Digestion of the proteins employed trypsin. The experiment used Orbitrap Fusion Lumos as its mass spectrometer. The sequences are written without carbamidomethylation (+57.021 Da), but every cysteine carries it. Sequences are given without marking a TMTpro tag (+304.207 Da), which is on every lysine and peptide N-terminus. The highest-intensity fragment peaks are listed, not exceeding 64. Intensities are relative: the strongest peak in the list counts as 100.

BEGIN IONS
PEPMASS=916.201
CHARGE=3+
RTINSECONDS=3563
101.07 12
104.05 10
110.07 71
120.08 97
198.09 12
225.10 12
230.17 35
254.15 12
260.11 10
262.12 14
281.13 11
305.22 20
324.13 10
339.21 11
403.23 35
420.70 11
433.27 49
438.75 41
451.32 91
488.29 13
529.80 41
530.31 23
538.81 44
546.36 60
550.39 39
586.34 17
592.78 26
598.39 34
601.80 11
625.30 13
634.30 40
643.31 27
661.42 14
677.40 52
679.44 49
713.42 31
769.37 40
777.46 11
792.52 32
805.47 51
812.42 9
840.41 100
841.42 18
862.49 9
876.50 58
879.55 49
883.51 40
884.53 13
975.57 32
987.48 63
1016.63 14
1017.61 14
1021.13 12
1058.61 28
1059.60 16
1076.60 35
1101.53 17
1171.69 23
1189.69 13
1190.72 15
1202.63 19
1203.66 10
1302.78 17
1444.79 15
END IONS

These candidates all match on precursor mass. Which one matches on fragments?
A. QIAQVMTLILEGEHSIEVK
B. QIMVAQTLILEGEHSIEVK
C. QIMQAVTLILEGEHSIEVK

The answer is QIMQAVTLILEGEHSIEVK, option C.

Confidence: confident, 99%
Explained peaks:
451.32 → y1
110.07 → imm(H)
546.36 → b2
876.50 → b5
677.40 → b3
805.47 → b4
679.44 → y3
433.27 → b1
879.55 → y5
550.39 → y2
1076.60 → b7
975.57 → b6
792.52 → y4
1058.61 → b7-H2O
1171.69 → b8-H2O
305.22 → whole tag
1302.78 → b9
1059.60 → b7-NH3
1444.79 → y10
1016.63 → y6
661.42 → y3-H2O
1189.69 → b8
101.07 → imm(Q)
225.10 → int. HS
777.46 → a4
260.11 → int. MQ
104.05 → imm(M)
324.13 → int. GEH